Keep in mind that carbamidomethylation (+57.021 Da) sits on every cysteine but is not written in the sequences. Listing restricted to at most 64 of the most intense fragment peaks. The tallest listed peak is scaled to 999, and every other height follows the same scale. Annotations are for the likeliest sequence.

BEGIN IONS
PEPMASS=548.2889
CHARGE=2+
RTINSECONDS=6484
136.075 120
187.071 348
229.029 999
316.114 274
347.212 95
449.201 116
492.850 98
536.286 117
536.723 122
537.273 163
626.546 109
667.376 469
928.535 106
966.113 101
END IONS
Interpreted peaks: 667.376 [y6] | 187.071 [b2] | 316.114 [b3] | 536.286 [int(PPNIN)]
Sequence: (ac)-SGELPPNINI
ID confidence: strong
Modifications: acetylation on the N-terminus; Formula: C48H78N12O17; Calculated monoisotopic mass: 1094.5608 Da; Error: +2.2 ppm; Explained intensity: 37%; Backbone bonds with an ion: 3 of 9; Protein: Sideroflexin-1 (SFXN1, Q9H9B4); Order not fixed by the main ion series: S1-G2, P5-I10

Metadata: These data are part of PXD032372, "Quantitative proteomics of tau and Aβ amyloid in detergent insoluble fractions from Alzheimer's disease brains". The specimen is from Homo sapiens. The sample: material: frontal cortex; clinical group: Alzheimer's disease. Proteins were subjected to digestion with Lys-N. Which instrument and fragmentation? Orbitrap Eclipse and HCD.